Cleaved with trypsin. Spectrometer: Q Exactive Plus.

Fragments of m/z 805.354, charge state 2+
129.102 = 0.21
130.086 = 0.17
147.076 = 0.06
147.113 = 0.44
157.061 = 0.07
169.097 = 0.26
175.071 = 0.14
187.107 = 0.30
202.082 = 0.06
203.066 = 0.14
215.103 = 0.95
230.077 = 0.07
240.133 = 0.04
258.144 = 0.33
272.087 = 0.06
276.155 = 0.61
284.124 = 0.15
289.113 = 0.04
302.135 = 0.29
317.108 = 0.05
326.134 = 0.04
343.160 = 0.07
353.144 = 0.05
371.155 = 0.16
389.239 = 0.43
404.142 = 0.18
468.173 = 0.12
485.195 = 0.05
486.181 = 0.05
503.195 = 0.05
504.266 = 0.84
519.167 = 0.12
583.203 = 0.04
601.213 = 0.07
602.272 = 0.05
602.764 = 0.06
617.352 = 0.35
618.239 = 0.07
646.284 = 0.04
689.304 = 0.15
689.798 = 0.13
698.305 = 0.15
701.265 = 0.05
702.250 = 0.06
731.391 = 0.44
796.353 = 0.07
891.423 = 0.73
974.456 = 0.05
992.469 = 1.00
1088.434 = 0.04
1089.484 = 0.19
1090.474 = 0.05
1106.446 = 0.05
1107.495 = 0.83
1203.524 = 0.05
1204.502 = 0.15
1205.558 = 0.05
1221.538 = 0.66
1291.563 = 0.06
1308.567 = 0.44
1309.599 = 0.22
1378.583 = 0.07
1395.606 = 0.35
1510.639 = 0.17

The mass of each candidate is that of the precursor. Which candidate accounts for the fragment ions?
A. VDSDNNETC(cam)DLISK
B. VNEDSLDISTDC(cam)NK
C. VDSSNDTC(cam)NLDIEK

Answer: C, VDSSNDTC(cam)NLDIEK.

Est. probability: 0.99
Ion assignments: 129.102 [y(1)-H2O] | 130.086 [y(1)-NH3] | 147.076 [internal-SS-CO] | 147.113 [y(1)] | 157.061 [internal-SS-H2O] | 175.071 [internal-SS] | 187.107 [a(2)] | 202.082 [internal-SN] | 203.066 [internal-DS] | 215.103 [b(2)] | 230.077 [internal-ND] | 258.144 [y(2)-H2O] | 276.155 [y(2)] | 284.124 [b(3)-H2O] | 289.113 [internal-SSN] | 302.135 [b(3)] | 317.108 [internal-SND] | 343.160 [internal-NLD] | 371.155 [b(4)-H2O] | 389.239 [y(3)] | 404.142 [internal-DSSN] | 485.195 [b(5)-H2O] | 486.181 [b(5)-NH3] | 503.195 [internal-C(cam)NLD] | 504.266 [y(4)] | 601.213 [b(6)-NH3] | 602.272 [y(10)-H2O²⁺] | 602.764 [y(10)-NH3²⁺] | 617.352 [y(5)] | 618.239 [b(6)] | 689.304 [y(12)-H2O²⁺] | 689.798 [y(12)-NH3²⁺] | 698.305 [y(12)²⁺] | 702.250 [b(7)-NH3] | 731.391 [y(6)] | 796.353 [p-H2O²⁺] | 891.423 [y(7)] | 974.456 [y(8)-H2O] | 992.469 [y(8)] | 1088.434 [b(10)-H2O] | 1089.484 [y(9)-H2O] | 1090.474 [y(9)-NH3] | 1106.446 [b(10)] | 1107.495 [y(9)] | 1203.524 [y(10)-H2O] | 1221.538 [y(10)] | 1308.567 [y(11)] | 1378.583 [y(12)-NH3] | 1395.606 [y(12)] | 1510.639 [y(13)]